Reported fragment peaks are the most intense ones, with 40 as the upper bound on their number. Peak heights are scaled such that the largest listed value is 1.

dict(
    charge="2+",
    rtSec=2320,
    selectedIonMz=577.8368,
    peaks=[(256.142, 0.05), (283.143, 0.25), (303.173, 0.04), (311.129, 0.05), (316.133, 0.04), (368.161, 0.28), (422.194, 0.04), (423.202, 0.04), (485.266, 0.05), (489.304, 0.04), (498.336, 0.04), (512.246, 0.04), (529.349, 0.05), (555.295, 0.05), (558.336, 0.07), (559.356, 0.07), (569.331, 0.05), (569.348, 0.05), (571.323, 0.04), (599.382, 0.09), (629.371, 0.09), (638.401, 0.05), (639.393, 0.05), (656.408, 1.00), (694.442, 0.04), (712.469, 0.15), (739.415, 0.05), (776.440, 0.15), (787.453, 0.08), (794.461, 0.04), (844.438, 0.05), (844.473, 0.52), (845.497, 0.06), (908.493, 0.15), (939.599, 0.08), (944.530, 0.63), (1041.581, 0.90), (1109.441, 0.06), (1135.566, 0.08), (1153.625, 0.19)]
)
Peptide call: LPPAFAALAQR, probability 0.99
PTMs: none
Backbone bonds with an ion: 5 of 10
Source protein: Nucleoside/nucleotide kinase (CCNA_03004, A0A0H3CC04)
Location: 21-31
Species: Caulobacter vibrioides
Observed mass: 1153.659 Da
Fragment ions: 555.295 = internal-PPAFAA | 558.336 = y5 | 571.323 = internal-PAFAAL | 629.371 = y6 | 776.440 = y7 | 944.530 = y9 | 1041.581 = y10

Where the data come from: Origin (species): Caulobacter vibrioides NA1000. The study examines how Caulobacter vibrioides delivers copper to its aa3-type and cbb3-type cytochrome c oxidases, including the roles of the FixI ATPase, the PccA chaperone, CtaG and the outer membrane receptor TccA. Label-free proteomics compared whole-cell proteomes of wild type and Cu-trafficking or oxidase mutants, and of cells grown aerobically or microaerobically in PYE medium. Conditions of this sample: strain: NA1000; material: whole cells. Protease used: trypsin. Instrument used: timsTOF Pro.